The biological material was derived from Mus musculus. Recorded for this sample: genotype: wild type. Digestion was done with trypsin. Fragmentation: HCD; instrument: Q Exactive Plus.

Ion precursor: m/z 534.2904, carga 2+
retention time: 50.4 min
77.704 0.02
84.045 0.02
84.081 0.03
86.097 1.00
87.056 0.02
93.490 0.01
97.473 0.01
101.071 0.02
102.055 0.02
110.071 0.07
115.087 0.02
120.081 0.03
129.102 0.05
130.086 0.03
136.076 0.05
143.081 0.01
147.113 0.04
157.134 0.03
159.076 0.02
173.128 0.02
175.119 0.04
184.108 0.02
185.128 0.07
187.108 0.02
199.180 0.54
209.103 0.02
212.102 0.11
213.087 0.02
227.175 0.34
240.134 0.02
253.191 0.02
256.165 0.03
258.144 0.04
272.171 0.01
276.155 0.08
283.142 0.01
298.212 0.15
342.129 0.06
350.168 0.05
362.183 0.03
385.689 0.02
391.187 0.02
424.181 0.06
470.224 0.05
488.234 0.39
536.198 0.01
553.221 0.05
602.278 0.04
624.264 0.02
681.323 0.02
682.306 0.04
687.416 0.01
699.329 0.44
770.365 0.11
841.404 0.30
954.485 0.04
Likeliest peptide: ILAAPNPDEK (prob. 0.99)
Modifications: none
Chemical formula: C47H78N12O16
Monoisotopic mass: 1066.5659 Da
Error: +0.3 ppm
Share of listed intensity explained: 91%
Bonds covered: 8 of 9
Protein's organism: Mus musculus
Measured neutral mass: 1066.566 Da
Specificity: one end was not made by the enzyme
Identified fragments: immonium L/I (86.097), a_2 (199.180), y_6 (699.329), y_4 (488.234), b_2 (227.175), y_8 (841.404), b_3 (298.212), y_7 (770.365), internal PN (212.102), y_2 (276.155), internal LA (185.128), internal PDE (342.129), internal PNPD (424.181), y_6 2+ (350.168), y_4-H2O (470.224), y_1-H2O (129.102), internal PNPDE (553.221), y_5 (602.278), y_6-NH3 (682.306), y_2-H2O (258.144), y_9 (954.485), y_1 (147.113), immonium K-NH3 (84.081), y_1-NH3 (130.086), internal LA-CO (157.134), internal LAA (256.165), internal PD (213.087), y_6-H2O (681.323), immonium E-H2O (84.045), immonium N (87.056), internal AAP (240.134), immonium E (102.055), internal PN-CO (184.108), y_7 2+ (385.689), internal AA-CO (115.087), internal AA (143.081), internal APN (283.142)